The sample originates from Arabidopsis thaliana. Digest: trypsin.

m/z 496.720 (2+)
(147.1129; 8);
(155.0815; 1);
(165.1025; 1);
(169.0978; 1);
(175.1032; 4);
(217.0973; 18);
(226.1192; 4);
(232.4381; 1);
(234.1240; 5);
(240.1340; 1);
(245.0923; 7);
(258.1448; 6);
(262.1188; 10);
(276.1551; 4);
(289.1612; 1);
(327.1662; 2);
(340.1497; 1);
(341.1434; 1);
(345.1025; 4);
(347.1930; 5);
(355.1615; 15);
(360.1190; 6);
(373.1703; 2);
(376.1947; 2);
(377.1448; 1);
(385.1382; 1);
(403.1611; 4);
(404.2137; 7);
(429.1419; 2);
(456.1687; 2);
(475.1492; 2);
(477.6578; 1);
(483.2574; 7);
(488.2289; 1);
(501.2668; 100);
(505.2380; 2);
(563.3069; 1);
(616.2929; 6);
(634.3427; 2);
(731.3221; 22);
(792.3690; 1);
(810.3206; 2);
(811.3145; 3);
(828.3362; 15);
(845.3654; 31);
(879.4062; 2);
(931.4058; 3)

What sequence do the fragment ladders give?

The precursor, m/z 496.720 with charge state 2+, has neutral mass 991.425 Da.

Beginning at water plus a proton (19.018), read the y ions from the C-terminus:
y1 147.1129: +128.0951 = K
y2 276.1551: +129.0422 = E
y3 347.1930: +71.0379 = A
y4 404.2137: +57.0207 = G
y5 501.2668: +97.0531 = P
y6 616.2929: +115.0261 = D
y7 731.3221: +115.0292 = D
y8 845.3654: +114.0433 = N
The last y ion falls 147.07 short of MH+, which corresponds to F

With a proton (1.007) as the starting point, the b ladder from the N-terminus reads:
b2 262.1188: +261.1115 = a gap that could be F + N
b3 377.1448: +115.0260 = D

Peptide: FNDDPGAEK | calculated mass: 991.425 Da.

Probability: 0.99
Fragment matches: 147.1129: y1; 155.0815: PG internal; 226.1192: PGA internal; 234.1240: a2; 245.0923: b2-NH3; 258.1448: y2-H2O; 262.1188: b2; 276.1551: y2; 341.1434: DPGA internal; 345.1025: NDD internal; 347.1930: y3; 355.1615: PGAE internal; 360.1190: b3-NH3; 377.1448: b3; 385.1382: DDPG internal; 404.2137: y4; 475.1492: b4-NH3; 483.2574: y5-H2O; 501.2668: y5; 616.2929: y6; 731.3221: y7; 828.3362: y8-NH3; 845.3654: y8